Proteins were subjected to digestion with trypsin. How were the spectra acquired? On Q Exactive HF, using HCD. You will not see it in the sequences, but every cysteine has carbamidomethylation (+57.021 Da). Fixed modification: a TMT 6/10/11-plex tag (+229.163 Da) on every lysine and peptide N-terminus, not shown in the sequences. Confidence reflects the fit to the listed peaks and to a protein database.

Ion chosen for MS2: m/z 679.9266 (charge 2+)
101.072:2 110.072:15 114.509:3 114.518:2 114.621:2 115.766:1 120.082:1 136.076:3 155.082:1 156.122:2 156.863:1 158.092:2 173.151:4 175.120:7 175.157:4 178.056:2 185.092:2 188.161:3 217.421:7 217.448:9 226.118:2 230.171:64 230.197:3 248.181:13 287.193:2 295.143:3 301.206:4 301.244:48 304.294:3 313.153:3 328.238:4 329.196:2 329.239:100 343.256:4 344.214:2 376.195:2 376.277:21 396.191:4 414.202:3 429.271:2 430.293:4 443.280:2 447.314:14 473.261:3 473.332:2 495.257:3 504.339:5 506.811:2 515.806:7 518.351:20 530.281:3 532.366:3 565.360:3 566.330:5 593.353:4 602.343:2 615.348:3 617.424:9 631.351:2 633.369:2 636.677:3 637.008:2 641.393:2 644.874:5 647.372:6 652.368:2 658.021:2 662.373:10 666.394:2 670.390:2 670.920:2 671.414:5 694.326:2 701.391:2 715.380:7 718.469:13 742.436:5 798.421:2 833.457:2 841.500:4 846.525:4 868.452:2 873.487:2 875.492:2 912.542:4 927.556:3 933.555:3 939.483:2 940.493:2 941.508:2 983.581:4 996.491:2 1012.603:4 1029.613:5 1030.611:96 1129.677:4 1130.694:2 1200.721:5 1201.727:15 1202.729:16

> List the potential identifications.
1) VPSQTVAAK - 0.99

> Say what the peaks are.
immonium Q: 101.072
internal-PS: 185.092
cleaved tag: 230.171
internal-PSQ-H2O: 295.143
a1: 301.244
internal-PSQ: 313.153
b1: 329.239
y1: 376.277
internal-PSQT: 414.202
y2-NH3: 430.293
y2: 447.314
y8-H2O^2: 506.811
y8^2: 515.806
y3: 518.351
y4: 617.424
b4: 641.393
precursor-H2O^2: 670.920
precursor-NH3^2: 671.414
y5: 718.469
b5: 742.436
b6: 841.500
y6: 846.525
b7: 912.542
y7: 933.555
b8: 983.581
y8-H2O: 1012.603
y8: 1030.611

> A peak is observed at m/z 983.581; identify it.
m/z 983.581: b8, the first 8 residues (VPSQTVAA), charge 1+.